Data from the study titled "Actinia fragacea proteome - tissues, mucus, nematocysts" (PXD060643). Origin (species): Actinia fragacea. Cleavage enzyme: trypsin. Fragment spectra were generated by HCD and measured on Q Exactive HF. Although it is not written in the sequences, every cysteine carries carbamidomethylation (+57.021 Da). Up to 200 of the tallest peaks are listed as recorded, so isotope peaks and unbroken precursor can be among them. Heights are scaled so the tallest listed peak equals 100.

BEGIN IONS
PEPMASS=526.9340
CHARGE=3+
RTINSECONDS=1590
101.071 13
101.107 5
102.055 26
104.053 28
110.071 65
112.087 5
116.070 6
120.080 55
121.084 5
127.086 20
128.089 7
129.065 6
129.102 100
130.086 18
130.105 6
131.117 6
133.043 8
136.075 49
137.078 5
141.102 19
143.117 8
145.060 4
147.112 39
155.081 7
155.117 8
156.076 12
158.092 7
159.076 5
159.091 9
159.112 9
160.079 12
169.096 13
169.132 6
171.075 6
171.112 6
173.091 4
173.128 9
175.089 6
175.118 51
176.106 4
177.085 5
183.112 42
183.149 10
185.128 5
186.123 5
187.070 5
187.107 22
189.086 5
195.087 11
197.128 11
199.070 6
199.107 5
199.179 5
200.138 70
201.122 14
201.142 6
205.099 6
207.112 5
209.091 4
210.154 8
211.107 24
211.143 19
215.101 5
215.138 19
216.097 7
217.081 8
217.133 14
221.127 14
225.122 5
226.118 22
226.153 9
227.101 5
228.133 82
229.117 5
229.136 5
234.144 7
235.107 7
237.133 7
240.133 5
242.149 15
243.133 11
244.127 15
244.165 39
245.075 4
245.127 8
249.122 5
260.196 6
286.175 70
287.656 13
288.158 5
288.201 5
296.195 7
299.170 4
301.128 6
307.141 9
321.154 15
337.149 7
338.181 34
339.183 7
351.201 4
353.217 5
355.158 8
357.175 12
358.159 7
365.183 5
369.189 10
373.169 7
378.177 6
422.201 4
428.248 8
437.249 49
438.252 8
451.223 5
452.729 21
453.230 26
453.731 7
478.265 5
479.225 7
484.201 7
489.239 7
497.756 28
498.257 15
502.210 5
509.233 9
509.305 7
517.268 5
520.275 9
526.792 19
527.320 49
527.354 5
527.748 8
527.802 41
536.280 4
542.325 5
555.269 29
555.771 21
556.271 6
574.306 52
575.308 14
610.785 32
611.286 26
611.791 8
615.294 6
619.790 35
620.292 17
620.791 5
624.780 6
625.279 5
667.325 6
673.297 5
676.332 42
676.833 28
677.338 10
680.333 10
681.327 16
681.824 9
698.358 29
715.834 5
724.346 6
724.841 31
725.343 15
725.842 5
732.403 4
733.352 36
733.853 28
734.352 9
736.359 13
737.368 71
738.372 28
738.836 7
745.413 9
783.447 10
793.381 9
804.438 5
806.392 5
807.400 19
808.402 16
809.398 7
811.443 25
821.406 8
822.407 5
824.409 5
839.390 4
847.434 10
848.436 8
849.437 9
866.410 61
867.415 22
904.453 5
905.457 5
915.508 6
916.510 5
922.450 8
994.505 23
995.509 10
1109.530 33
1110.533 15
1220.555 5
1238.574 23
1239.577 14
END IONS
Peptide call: INLEDKEYHVYR (99%)
Chemical formula: C71H107N19O22
Calculated mass: 1577.7838 Da
Share of listed intensity explained: 51%
Backbone bonds with an ion: 11 of 11
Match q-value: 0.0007
Protein match: 10 kDa heat shock protein, mitochondrial (LOC116296732, A0A6P8I6K1)
Residues: 80-91
Residues whose order the peaks leave open: none
Annotation: Imm-K 101.107, Imm-E 102.055, Imm-H 110.071, Imm-R-NH3 112.087, Imm-Y 136.075, Imm-Y isotope 137.078, y1-NH3 158.092, y1 175.118, a2 200.138, a2 isotope 201.142, b2-NH3 211.107, int(LE-CO) 215.138, int(ED-CO) 217.081, int(LE-H2O) 225.122, b2 228.133, b2 isotope 229.136, int(HV) 237.133, int(LE) 243.133, int(DK) 244.127, int(ED) 245.075, y4 2+ 287.656, y4 2+ isotope 288.158, int(YH) 301.128, y2-NH3 321.154, y2 338.181, y2 isotope 339.183, int(EDK-H2O) 355.158, int(NLE) 357.175, int(LED) 358.159, y5 2+ 369.189, int(EDK) 373.169, y3 437.249, y3 isotope 438.252, y10 3+ 451.223, b4-NH3 453.230, y7-NH3 2+ 489.239, y7 2+ 497.756, y7 2+ isotope 498.257, int(EDKE) 502.210, y8 2+ 555.269, y8 2+ isotope 555.771, y8 2+ 2nd isotope 556.271, y4 574.306, y4 isotope 575.308, y9-H2O 2+ 610.785, y9-H2O 2+ isotope 611.286, y9-H2O 2+ 2nd isotope 611.791, y9 2+ 619.790, y9 2+ isotope 620.292, y9 2+ 2nd isotope 620.791, y10-H2O 2+ 667.325, y10 2+ 676.332, y10 2+ isotope 676.833, y10 2+ 2nd isotope 677.338, y11-H2O 2+ 724.346, y11-NH3 2+ 724.841, y11-NH3 2+ isotope 725.343, y11-NH3 2+ 2nd isotope 725.842, y11 2+ 733.352, y11 2+ isotope 733.853, y11 2+ 2nd isotope 734.352, y5 737.368, y5 isotope 738.372, b7-H2O 824.409, y6 866.410, y6 isotope 867.415, y7 994.505, y7 isotope 995.509, y8 1109.530, y8 isotope 1110.533, y9-H2O 1220.555, y9 1238.574, y9 isotope 1239.577